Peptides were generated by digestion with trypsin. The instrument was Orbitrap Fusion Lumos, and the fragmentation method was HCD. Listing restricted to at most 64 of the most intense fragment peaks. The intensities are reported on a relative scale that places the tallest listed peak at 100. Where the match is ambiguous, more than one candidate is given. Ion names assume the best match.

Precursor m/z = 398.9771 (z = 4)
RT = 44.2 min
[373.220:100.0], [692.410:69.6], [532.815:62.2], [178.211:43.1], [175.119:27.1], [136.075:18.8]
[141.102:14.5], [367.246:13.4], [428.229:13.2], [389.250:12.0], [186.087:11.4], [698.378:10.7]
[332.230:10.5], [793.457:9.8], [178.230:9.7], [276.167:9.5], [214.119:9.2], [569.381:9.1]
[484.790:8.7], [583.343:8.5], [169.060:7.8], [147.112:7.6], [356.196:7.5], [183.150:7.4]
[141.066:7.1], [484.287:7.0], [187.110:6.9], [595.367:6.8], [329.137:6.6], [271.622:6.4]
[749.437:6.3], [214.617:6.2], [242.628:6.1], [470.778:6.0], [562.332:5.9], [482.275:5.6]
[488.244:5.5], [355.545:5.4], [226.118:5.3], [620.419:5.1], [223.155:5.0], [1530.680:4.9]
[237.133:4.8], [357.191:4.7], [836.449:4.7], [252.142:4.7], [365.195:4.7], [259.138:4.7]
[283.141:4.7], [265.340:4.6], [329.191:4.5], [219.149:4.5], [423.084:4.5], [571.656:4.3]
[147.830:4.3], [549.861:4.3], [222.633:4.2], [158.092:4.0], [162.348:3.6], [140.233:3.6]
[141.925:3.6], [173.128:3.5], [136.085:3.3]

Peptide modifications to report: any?
Yes, this peptide carries a diglycine remnant of ubiquitin on K3.

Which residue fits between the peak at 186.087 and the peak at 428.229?
The step is 242.142; lysine (K) with a diglycine remnant of ubiquitin has residue mass 242.138 and matches it.

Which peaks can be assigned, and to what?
{"175.119": "y1", "276.167": "y2", "373.220": "y3", "187.110": "y3++", "488.244": "y4", "698.378": "y6", "484.287": "y8++", "532.815": "y9++", "355.545": "y9+++", "583.343": "y10++", "186.087": "b2", "428.229": "b3", "214.617": "b3++", "259.138": "y2-NH3", "356.196": "y3-NH3", "169.060": "b2-NH3", "158.092": "a2", "329.191": "internal NK[+114.0429]-CO", "357.191": "internal NK[+114.0429]", "367.246": "internal PLR", "482.275": "internal RPLD", "692.410": "internal PLRPLD"}

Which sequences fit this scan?
ANK[+114.0429]TPLRPLDPTR (99%)

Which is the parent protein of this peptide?
Eukaryotic translation initiation factor 4 gamma 1 (EIF4G1, Q04637), residues 644 to 656.

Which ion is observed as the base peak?
The ion observed at m/z 373.220 is y3. It represents the last 3 residues (PTR), charge 1+.